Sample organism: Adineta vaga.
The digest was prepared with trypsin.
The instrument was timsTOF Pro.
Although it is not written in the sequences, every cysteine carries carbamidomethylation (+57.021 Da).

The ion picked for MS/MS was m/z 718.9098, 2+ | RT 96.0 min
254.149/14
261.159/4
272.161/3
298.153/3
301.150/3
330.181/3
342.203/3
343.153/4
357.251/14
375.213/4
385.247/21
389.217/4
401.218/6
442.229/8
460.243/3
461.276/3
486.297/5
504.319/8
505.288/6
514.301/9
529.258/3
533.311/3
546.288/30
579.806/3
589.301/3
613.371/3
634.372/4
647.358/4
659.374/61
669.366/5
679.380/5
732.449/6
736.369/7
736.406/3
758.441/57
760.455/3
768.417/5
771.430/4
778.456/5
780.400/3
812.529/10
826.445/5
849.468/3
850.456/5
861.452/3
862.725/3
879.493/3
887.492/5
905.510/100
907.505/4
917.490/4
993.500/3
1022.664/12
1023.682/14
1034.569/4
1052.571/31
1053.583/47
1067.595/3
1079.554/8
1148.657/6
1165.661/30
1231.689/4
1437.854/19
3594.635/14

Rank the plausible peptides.
ASILFFVLNDLGK (firm, 99%)

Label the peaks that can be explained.
905.51 (y8); 659.37 (y6); 758.44 (y7); 1052.57 (y9); 546.29 (y5); 1165.66 (y10); 385.25 (b4); 357.25 (a4); 254.15 (b3-H2O); 514.30 (b5-H2O); 442.23 (internal VLND); 887.49 (y8-H2O); 778.46 (b7); 679.38 (b6); 1034.57 (y9-H2O); 261.16 (internal LF); 529.26 (y5-NH3); 461.28 (internal SILF); 272.16 (b3)

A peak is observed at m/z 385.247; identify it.
It is b4 at m/z 385.247: the first 4 residues (ASIL), charge 1+.

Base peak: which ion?
The m/z 905.510 peak is y8, meaning the last 8 residues (FVLNDLGK), charge 1+.

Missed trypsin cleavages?
Missed cleavages: none.

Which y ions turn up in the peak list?
y5, y6, y7, y8, y9 and y10.